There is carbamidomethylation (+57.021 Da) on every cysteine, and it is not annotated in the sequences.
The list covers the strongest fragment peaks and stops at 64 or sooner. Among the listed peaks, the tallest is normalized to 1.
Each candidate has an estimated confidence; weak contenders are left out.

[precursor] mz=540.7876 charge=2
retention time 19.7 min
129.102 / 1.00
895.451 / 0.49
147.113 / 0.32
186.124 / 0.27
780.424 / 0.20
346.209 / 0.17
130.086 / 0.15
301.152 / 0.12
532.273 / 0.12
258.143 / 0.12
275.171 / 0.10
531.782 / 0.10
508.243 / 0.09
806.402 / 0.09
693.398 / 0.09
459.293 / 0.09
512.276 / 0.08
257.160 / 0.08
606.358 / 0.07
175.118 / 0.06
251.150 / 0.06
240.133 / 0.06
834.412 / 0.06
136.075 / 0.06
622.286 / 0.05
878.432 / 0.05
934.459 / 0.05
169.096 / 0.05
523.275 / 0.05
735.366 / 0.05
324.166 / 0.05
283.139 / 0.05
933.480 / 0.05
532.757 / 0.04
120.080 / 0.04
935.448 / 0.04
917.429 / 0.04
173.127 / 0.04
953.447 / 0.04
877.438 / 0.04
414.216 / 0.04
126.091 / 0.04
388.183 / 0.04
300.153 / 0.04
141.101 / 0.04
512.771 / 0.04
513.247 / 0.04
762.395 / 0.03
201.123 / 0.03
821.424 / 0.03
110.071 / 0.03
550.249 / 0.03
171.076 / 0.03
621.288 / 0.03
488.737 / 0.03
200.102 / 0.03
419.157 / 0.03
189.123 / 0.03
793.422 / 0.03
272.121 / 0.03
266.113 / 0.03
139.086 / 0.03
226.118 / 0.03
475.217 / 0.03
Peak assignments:
- imm(F), 120.080
- y1-H2O, 129.102
- y1-NH3, 130.086
- y1, 147.113
- b2-NH3, 169.096
- b2, 186.124
- internal AQ, 200.102
- y2-H2O, 257.160
- y2-NH3, 258.143
- y2, 275.171
- b3-H2O, 283.139
- b3, 301.152
- y3, 346.209
- b4, 388.183
- y4, 459.293
- b5, 475.217
- y9++, 512.276
- p-H2O++, 531.782
- p-NH3++, 532.273
- y5, 606.358
- b6, 622.286
- y6, 693.398
- b7, 735.366
- y7, 780.424
- b8, 806.402
- y8-H2O, 877.438
- y8-NH3, 878.432
- y8, 895.451
- b9-NH3, 917.429
- b9, 934.459
Suggested sequence: GKDSSFLAQK
Probability: 0.99
Other contenders: -
Elemental formula: C47H77N13O16 | Calculated mass: 1079.5611 Da | Precursor error: -0.4 ppm

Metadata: Experimental condition: run type: standard. The experiment used HCD for fragmentation. The sample consists of synthetic peptides.